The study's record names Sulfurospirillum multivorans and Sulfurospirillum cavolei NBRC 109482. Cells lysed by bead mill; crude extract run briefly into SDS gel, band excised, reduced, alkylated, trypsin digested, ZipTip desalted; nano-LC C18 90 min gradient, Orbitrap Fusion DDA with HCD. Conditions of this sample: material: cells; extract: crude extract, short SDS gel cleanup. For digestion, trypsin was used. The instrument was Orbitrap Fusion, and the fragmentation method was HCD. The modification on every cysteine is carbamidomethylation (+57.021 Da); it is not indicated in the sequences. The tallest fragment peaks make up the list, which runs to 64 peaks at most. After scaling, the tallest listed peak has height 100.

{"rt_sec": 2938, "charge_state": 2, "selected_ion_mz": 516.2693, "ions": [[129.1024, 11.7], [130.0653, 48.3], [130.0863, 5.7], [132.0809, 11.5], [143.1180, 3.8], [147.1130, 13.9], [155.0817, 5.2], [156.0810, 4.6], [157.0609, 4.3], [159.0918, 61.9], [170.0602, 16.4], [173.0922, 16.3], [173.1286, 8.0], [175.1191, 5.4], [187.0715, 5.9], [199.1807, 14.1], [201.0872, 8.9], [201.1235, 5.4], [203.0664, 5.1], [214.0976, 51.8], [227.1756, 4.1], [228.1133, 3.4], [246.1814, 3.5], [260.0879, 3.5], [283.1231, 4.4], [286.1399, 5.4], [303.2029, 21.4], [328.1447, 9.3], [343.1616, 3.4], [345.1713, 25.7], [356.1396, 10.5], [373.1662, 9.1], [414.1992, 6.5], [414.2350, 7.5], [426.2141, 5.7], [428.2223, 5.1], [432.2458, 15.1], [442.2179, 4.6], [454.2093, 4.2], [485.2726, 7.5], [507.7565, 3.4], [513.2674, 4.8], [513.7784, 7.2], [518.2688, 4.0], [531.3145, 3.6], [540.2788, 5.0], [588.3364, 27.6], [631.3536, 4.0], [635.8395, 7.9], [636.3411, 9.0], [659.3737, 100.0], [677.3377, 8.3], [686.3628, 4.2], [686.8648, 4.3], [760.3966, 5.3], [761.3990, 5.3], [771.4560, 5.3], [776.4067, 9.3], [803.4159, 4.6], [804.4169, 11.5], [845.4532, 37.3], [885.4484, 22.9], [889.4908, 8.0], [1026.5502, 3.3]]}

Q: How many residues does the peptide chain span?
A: Its length is 9 residues.

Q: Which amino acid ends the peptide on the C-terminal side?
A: The residue is lysine (K).

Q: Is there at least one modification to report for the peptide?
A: No modification to report.

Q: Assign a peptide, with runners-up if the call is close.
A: WWAGVEGVK
Confidence: very strong

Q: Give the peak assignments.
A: y1 at 147.1130, y2 at 246.1814, y3 at 303.2029, y4 at 432.2458, y5 at 531.3145, y6 at 588.3364, y7 at 659.3737, y8 at 845.4532, b2 at 373.1662, y1-H2O at 129.1024, y1-NH3 at 130.0863, y4-H2O at 414.2350, a2 at 345.1713, precursor-NH3 2+ at 507.7565, int(EG) at 187.0715, int(GVE) at 286.1399, int(GVEG) at 343.1616, imm. W at 159.0918
Another precursor seems to contribute: AESDGEVTPFHLVHYTTR (4+), giving y1 at 175.1191, b2 at 201.0872, y4 at 540.2788, y5 at 677.3377, y6 at 776.4067, y7 at 889.4908, y8 at 1026.5502